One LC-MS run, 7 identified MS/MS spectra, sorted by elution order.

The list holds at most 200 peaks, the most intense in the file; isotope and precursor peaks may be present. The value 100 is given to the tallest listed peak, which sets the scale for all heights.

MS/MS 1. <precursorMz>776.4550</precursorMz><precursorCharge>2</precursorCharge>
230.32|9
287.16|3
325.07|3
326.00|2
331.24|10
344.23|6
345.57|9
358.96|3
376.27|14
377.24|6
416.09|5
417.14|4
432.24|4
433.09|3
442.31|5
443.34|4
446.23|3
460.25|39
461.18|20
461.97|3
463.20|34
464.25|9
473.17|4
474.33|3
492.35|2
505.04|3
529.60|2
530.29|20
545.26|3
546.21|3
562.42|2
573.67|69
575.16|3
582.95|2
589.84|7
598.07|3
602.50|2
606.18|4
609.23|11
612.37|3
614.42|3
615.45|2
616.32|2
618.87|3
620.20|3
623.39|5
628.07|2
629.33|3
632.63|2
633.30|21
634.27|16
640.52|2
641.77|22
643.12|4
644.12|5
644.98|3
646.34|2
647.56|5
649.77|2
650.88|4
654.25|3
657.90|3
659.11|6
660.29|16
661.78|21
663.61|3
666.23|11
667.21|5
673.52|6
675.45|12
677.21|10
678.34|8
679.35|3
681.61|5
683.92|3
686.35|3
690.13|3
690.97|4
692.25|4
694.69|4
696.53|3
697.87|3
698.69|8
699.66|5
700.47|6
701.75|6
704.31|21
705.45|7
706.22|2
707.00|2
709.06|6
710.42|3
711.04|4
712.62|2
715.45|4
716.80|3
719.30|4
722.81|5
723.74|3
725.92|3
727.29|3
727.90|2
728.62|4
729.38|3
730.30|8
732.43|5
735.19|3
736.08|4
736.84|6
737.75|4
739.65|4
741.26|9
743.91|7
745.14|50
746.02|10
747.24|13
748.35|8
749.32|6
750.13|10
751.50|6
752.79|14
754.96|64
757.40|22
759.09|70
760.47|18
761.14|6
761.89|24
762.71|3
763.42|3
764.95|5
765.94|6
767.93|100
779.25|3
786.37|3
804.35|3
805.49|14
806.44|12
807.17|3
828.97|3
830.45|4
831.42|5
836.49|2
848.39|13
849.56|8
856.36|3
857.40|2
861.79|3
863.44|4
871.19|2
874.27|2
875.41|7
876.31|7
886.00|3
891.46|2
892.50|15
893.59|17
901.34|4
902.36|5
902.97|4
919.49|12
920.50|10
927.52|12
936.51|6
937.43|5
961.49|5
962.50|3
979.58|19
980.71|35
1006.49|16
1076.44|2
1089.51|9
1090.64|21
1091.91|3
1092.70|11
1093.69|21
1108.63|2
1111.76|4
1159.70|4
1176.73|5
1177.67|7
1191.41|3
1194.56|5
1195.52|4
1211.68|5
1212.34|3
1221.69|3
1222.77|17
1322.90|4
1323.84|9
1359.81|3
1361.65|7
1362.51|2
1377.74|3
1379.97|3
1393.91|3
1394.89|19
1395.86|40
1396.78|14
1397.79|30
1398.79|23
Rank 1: (+229.16)-TELSSTAK(+42.01)SK(+229.16)
Reliability: very strong, 99%
Molecular formula: C61[13C]8H120N14[15N]2O23
Error: +2.1 ppm
From protein: Histone acetyltransferase KAT6B (KAT6B, Q8WYB5)
Position in protein: 575-584
Explained peaks:
460.25  b2
463.20  y2
633.30  y3
704.31  y4
979.58  y7
660.29  b4
892.50  y6
805.49  y5
376.27  y1
747.24  b5
848.39  b6
919.49  b7
1092.70  y8
331.24  b1
1089.51  b8
464.25  y2 isotope
849.56  b6 isotope
748.35  b5 isotope
705.45  y4 isotope
1176.73  b9
432.24  a2
1221.69  y9

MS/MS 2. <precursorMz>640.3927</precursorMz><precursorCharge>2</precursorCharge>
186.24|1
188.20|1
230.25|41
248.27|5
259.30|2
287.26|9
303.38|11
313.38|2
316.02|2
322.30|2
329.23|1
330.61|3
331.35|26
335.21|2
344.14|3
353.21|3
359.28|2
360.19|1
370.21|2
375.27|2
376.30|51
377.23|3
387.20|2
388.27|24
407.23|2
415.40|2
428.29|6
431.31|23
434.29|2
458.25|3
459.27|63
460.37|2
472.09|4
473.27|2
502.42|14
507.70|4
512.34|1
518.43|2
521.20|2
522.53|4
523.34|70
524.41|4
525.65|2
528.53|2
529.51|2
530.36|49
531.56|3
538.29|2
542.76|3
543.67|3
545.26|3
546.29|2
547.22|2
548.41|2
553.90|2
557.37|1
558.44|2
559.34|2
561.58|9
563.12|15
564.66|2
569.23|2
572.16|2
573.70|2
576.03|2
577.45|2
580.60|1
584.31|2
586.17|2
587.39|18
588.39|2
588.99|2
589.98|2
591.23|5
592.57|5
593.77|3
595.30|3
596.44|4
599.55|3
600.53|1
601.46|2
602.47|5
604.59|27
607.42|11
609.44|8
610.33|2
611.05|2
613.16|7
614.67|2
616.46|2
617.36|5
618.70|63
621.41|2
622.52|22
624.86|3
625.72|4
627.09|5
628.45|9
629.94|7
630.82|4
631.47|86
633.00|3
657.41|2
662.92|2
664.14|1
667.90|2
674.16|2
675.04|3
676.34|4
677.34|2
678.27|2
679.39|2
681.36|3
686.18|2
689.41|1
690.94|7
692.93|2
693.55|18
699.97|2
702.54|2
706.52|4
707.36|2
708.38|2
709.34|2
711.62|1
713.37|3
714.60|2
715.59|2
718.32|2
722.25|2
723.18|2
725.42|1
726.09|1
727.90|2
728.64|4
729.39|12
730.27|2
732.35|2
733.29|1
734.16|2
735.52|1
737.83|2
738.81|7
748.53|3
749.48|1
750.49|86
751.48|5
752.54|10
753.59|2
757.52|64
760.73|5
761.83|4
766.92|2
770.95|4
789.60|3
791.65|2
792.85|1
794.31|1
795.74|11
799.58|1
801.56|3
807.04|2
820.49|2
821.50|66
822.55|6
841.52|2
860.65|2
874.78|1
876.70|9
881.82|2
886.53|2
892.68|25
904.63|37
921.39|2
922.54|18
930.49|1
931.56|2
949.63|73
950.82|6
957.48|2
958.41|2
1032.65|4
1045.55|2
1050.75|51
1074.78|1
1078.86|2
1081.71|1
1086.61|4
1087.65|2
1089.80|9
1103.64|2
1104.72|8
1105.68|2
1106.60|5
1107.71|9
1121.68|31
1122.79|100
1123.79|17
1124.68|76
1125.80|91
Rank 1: (+229.16)-TGAAGK(+42.01)FK(+229.16)
Reliability: very strong, 99%
Molecular formula: C53[13C]8H100N12[15N]2O15
Error: +0.5 ppm
From protein: Flap endonuclease 1 (FEN1, P39748)
Position in protein: 370-377
Explained peaks:
750.49  y4
631.47  parent-H2O++
949.63  y7
523.34  y2
821.50  y5
757.52  b6
459.27  b3
376.30  y1
530.36  b4
904.63  b7
331.35  b1
892.68  y6
388.27  b2
431.31  a3
587.39  b5
693.55  y3
303.38  a1
950.82  y7 isotope
822.55  y5 isotope
751.48  y4 isotope
524.41  y2 isotope
531.56  b4 isotope
377.23  y1 isotope
460.37  b3 isotope
588.39  b5 isotope

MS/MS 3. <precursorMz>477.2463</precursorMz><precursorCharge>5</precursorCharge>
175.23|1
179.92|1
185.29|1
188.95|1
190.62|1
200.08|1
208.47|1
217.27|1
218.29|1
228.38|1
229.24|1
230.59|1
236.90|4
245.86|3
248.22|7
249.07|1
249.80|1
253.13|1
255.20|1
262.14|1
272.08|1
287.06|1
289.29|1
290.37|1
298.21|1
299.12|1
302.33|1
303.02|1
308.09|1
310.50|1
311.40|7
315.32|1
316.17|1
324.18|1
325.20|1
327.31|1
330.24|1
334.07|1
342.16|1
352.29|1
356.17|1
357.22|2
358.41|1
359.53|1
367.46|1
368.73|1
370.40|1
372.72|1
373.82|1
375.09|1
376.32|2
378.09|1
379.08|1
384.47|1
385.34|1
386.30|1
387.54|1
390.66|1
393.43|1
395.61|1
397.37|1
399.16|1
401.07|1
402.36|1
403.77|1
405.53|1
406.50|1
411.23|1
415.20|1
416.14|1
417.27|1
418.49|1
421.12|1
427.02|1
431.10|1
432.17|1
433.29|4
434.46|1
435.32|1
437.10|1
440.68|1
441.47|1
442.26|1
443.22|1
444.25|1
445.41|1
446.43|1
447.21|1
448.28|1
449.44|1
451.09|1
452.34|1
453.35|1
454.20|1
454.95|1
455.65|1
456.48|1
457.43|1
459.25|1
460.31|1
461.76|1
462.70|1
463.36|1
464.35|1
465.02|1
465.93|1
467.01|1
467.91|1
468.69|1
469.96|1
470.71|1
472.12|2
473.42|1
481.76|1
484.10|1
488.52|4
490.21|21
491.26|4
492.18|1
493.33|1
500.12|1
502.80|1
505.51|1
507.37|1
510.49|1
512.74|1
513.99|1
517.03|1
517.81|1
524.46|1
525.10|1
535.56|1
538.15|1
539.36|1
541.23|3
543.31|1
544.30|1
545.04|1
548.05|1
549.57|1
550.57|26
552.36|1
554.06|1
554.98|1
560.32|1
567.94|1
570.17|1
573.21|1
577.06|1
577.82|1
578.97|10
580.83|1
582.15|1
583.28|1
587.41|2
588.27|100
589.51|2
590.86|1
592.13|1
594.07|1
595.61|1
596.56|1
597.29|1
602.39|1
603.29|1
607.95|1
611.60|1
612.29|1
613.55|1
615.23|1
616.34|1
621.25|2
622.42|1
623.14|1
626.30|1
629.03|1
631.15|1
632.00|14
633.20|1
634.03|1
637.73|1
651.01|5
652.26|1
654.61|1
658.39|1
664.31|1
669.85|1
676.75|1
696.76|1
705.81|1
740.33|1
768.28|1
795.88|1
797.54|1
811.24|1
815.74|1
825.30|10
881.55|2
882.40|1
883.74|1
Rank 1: (+229.16)-ELMTHHVHTYGLIMGGSNR
Reliability: strong, 90%
Molecular formula: C100[13C]4H165N30[15N]O29S2
Error: +0.7 ppm
From protein: ATP-dependent RNA helicase DDX18 (DDX18, Q9NVP1)
Position in protein: 273-291
Explained peaks:
588.27  b13+++
550.57  b12+++
490.21  y5
632.00  b14+++ or y17-H2O+++
825.30  b12++
311.40  y6++
491.26  y5 isotope
433.29  y4
245.86  y5++
376.32  y3
434.46  y4 isotope

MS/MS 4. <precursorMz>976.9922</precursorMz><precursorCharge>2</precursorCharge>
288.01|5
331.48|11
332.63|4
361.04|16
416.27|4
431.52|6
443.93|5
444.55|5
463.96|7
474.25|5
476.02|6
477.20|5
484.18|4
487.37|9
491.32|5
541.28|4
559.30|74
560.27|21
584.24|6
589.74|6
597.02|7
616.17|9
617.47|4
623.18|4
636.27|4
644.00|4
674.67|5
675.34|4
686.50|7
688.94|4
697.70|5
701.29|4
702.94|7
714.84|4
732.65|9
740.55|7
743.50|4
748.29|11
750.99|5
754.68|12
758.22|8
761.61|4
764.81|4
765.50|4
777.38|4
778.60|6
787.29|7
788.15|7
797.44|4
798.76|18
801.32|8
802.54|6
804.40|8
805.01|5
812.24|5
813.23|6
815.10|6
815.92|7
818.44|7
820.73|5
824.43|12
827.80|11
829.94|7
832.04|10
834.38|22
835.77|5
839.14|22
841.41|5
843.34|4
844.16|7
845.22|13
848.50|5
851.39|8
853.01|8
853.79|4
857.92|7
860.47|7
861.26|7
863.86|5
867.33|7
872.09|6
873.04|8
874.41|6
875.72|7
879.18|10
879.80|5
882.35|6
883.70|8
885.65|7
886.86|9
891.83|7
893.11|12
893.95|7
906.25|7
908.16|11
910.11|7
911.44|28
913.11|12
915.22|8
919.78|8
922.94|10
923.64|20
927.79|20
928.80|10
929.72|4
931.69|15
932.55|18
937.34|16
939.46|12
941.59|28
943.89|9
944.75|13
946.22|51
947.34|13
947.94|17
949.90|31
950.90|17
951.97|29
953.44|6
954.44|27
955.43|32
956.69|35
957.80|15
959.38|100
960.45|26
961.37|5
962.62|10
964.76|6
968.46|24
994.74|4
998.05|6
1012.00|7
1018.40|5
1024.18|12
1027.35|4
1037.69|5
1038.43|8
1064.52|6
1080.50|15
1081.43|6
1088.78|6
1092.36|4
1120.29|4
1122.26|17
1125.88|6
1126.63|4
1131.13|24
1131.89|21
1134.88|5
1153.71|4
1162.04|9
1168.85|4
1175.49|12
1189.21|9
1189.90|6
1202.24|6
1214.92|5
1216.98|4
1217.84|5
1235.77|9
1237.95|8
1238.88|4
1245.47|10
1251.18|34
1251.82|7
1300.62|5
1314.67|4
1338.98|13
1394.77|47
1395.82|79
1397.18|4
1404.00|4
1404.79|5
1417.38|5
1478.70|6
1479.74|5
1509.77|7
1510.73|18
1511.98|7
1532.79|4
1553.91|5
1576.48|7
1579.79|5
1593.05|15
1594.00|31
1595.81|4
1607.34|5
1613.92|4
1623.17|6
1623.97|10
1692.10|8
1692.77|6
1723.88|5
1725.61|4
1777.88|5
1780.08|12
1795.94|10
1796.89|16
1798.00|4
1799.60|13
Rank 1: (+229.16)-TIDGSK(+42.01)TC(+57.02)TIEDVSR
Reliability: very strong, 99%
Molecular formula: C77[13C]4H138N21[15N]O31S
Error: -1.3 ppm
From protein: E3 ubiquitin-protein ligase UHRF2 (UHRF2, Q96PU4)
Position in protein: 7-21
Explained peaks:
559.30  b3
1394.77  y12
560.27  b3 isotope
361.04  y3
1080.50  y9
1235.77  b9
616.17  b4
801.32  y7-H2O
1509.77  y13
1081.43  y9 isotope
541.28  b3-H2O
675.34  a5
416.27  a2

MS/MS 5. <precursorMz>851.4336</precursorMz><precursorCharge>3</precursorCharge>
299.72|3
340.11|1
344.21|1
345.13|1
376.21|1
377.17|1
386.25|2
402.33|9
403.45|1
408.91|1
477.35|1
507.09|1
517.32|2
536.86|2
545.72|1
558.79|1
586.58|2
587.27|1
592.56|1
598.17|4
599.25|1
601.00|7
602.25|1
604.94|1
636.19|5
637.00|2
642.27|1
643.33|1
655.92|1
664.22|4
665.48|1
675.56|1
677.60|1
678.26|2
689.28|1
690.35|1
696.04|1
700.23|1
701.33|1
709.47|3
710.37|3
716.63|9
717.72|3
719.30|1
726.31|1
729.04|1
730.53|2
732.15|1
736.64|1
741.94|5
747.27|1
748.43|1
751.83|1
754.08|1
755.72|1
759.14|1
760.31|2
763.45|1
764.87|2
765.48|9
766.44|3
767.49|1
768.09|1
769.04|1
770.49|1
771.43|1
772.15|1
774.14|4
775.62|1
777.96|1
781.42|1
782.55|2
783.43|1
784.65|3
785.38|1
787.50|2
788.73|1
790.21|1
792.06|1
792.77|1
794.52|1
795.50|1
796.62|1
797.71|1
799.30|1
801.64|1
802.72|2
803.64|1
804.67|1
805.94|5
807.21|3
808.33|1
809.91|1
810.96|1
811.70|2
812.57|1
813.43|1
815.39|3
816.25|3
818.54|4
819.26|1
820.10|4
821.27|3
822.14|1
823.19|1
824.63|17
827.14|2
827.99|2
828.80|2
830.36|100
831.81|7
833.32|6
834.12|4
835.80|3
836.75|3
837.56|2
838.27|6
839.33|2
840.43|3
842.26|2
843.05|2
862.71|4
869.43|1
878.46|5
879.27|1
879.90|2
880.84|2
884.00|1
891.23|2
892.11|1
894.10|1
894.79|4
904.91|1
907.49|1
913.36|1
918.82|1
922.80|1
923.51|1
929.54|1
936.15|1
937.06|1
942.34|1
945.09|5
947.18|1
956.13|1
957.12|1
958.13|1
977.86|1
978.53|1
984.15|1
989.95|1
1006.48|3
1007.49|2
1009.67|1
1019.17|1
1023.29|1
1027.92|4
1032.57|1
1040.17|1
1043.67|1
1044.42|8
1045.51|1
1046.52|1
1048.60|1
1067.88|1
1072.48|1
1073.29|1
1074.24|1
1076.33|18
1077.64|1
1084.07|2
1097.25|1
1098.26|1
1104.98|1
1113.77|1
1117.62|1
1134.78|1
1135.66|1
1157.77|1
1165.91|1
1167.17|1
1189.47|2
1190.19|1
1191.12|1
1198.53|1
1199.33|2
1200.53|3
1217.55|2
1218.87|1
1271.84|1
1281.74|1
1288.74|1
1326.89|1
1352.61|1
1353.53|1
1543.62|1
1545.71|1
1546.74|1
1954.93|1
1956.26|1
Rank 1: (+229.16)-RPDFAQQQAM(+15.99)QQLTFDGK(+42.01)R
Reliability: very strong, 99%
Molecular formula: C107[13C]4H175N32[15N]O34S
Error: -0.6 ppm
From protein: pre-mRNA 3' end processing protein WDR33 (WDR33, Q9C0J8)
Position in protein: 29-47
Explained peaks:
1076.33  b16++
765.48  y6
402.33  y3
601.00  b8++
945.09  b14++
878.46  y7
636.19  b9++
774.14  b11++
598.17  b3
664.22  y5
894.79  b13++
816.25  b5
1006.48  y8
299.72  b3++
766.44  y6 isotope
1200.53  b8
1189.47  b18++
1007.49  y8 isotope
517.32  y4
599.25  b3 isotope
879.27  y7 isotope
403.45  y3 isotope

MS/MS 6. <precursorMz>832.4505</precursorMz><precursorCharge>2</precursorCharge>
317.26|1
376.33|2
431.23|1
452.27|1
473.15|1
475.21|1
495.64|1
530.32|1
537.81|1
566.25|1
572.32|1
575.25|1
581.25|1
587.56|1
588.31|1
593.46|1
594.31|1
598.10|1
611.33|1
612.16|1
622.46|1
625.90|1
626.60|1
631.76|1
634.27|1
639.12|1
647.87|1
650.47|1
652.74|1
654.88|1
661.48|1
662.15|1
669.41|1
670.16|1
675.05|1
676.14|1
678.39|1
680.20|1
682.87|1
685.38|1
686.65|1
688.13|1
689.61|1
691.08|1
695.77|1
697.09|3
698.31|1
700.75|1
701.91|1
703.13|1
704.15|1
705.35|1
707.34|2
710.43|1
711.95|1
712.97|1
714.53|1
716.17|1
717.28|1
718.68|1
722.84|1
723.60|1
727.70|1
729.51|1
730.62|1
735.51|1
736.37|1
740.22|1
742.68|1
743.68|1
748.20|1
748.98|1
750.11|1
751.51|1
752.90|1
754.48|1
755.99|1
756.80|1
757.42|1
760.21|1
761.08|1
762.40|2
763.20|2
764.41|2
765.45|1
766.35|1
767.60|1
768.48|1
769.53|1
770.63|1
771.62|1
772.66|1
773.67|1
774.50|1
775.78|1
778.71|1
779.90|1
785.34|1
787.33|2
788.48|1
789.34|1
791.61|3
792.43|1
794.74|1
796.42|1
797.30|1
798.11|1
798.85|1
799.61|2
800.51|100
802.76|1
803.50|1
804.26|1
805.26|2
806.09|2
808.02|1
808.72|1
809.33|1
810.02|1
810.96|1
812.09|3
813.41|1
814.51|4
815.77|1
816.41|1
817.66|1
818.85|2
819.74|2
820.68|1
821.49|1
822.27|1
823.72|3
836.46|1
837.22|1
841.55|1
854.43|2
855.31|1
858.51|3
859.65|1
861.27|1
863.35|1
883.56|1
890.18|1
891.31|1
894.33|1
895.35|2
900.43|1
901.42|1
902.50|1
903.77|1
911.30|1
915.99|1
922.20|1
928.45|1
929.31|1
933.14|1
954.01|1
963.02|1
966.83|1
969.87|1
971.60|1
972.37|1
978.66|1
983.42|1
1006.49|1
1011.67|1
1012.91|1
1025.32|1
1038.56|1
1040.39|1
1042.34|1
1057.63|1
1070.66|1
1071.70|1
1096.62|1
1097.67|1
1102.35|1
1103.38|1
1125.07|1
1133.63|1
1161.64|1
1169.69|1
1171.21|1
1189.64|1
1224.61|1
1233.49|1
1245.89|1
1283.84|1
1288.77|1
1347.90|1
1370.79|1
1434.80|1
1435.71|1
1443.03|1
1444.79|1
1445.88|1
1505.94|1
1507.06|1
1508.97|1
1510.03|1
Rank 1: (+229.16)-SNYK(+42.01)MM(+15.99)FVK(+229.16)
Reliability: strong, 90%
Molecular formula: C70[13C]8H124N14[15N]2O19S2
Error: -0.9 ppm
From protein: Small acidic protein (SMAP, O00193)
Position in protein: 171-179
Explained peaks:
823.72  parent-H2O++
376.33  y1

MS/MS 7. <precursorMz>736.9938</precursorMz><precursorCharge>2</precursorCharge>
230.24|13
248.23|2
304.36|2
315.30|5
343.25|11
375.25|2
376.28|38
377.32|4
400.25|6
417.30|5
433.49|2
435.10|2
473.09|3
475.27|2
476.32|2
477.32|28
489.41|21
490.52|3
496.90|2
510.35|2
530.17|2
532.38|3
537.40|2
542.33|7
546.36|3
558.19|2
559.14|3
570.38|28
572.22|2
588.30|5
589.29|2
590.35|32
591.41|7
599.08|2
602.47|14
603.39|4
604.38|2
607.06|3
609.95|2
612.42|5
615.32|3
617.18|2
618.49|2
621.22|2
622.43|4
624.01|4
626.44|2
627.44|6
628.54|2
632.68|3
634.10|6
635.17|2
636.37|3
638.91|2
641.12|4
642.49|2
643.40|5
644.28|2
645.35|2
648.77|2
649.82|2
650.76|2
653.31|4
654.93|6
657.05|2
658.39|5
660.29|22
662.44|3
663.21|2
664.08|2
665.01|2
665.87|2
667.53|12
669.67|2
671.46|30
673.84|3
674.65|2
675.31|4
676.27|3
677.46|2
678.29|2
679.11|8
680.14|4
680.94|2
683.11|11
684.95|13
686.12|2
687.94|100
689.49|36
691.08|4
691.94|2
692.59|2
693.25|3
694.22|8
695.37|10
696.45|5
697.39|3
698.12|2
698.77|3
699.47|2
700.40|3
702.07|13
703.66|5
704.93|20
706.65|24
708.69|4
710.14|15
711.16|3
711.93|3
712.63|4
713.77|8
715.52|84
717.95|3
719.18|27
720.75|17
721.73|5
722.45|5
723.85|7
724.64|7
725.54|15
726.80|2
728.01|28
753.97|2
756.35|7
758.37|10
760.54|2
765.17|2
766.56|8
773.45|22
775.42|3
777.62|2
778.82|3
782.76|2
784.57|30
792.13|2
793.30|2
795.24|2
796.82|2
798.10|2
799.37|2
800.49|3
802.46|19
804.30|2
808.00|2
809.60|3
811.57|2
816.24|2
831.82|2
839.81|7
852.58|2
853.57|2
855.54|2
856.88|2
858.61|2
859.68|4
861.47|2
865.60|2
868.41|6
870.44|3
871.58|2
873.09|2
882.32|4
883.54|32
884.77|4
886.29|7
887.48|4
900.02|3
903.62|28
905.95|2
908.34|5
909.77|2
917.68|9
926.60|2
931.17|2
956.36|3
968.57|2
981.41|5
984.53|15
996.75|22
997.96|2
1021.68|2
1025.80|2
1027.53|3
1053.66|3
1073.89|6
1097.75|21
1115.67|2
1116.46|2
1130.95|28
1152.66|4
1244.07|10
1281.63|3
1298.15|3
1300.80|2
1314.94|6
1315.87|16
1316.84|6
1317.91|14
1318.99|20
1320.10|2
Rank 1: (+229.16)-LGK(+42.01)TIVITK(+229.16)
Reliability: very strong, 99%
Molecular formula: C63[13C]8H127N13[15N]2O17
Error: -0.9 ppm
From protein: Zinc finger matrin-type protein 2 (ZMAT2, Q96NC0)
Position in protein: 62-70
Explained peaks:
376.28  y1
689.49  y4
883.54  b6
590.35  y3
671.46  b4
784.57  b5
477.32  y2
903.62  y6
728.01  parent-H2O++
570.38  b3
996.75  b7
1097.75  b8
802.46  y5
343.25  b1
766.56  b5-H2O
591.41  y3 isotope
400.25  b2
315.30  a1
377.32  y1 isotope
865.60  b6-H2O

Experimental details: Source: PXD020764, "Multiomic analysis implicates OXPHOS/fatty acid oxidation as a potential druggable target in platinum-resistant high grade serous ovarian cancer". Taxon: Homo sapiens. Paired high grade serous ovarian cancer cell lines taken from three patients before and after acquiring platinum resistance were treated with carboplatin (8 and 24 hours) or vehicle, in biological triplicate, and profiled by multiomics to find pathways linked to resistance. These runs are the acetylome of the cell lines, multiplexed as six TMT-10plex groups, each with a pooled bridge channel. Recorded for this sample: material: cells; health: high grade serous ovarian cancer; extract: acetyl-lysine peptide enrichment (acetylome); multiplexed conditions: cell line pairs (platinum-sensitive and resistant), carboplatin 8 h, 24 h or vehicle, plus bridge channel. Proteins were digested with trypsin. Fragmentation: CID; instrument: Orbitrap Fusion. Fragment masses are of low resolution, good to about 0.5 m/z.